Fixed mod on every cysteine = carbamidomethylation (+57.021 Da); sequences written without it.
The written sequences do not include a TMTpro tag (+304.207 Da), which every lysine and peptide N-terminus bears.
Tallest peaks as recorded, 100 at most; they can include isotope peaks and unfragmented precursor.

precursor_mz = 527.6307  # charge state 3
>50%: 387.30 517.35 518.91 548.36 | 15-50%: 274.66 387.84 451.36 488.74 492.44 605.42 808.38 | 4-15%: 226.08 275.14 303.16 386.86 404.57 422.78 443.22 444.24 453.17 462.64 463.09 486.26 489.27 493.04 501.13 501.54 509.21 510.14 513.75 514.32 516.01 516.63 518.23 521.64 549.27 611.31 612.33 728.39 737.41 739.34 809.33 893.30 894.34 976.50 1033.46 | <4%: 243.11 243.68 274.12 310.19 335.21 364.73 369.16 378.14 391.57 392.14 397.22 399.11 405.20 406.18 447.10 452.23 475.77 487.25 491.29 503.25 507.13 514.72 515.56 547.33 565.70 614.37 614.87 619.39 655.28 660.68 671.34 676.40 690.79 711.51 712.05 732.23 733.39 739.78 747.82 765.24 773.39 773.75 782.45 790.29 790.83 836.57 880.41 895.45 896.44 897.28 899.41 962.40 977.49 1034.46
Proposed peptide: ESSEAPAGPK (0.99)
Molecular formula: C56[13C]14H115N13[15N]4O23
Share of listed intensity explained: 56%
Cleavages seen: 6 of 9
From protein: Gliding motility protein (KY5_5917c, A0A291QHL8)
Location: 40-49
Precursor neutral mass: 1579.870 Da
Order not shown by the fragments: E1-E4
Explained peaks: 517.35 (b8^2+) | 387.30 (y5^2+) | 548.36 (y2) | 808.38 (b5) | 274.66 (y2^2+) | 488.74 (b7^2+) | 605.42 (y3) | 451.36 (y1) | 1033.46 (b8) | 303.16 (y3^2+) | 809.33 (b5 M+1) | 549.27 (y2 M+1) | 453.17 (b6^2+) | 737.41 (b4) | 976.50 (b7) | 422.78 (y6^2+) | 1034.46 (b8 M+1) | 452.23 (y1 M+1) | 676.40 (y4) | 503.25 (b2-H2O) | 773.39 (y5) | 977.49 (b7 M+1)

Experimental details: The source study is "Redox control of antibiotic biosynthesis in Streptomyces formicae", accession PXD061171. Organism: Streptomyces formicae. Experimental condition: material: whole-cell biomass; medium: SFM agar; time: 5 days growth. The peptides result from digestion with trypsin. Instrument: Orbitrap Eclipse; fragmentation: CID. MS2 resolution: low (0.5 m/z tolerance).